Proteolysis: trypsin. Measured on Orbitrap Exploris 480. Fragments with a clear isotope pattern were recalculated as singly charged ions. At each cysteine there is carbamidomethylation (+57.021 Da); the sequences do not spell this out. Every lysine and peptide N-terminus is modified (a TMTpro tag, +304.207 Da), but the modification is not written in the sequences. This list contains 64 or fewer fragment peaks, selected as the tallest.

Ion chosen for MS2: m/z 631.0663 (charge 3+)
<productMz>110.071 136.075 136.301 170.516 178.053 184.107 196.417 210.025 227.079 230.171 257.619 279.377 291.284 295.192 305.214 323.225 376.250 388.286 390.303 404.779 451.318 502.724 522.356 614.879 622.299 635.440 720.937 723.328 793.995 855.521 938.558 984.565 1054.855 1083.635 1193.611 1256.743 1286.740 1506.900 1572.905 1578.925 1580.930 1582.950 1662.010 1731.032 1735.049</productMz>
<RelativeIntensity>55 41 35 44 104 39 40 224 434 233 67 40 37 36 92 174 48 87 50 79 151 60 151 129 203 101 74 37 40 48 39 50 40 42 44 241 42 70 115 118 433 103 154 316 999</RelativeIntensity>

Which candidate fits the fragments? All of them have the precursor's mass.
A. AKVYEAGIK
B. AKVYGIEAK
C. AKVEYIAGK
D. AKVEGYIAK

Pick D, AKVEGYIAK. Number of matched b and y ions: 6 for A, 7 for B, 7 for C and 10 for D.

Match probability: 99%
Fragment matches: [(136.075, "imm(Y)"), (305.214, "tag ion"), (376.250, "b(1)"), (404.779, "b(2)^2+"), (451.318, "y(1)"), (522.356, "y(2)"), (635.440, "y(3)"), (720.937, "b(8)^2+"), (855.521, "y(5)"), (984.565, "y(6)"), (1083.635, "y(7)"), (1256.743, "b(6)")]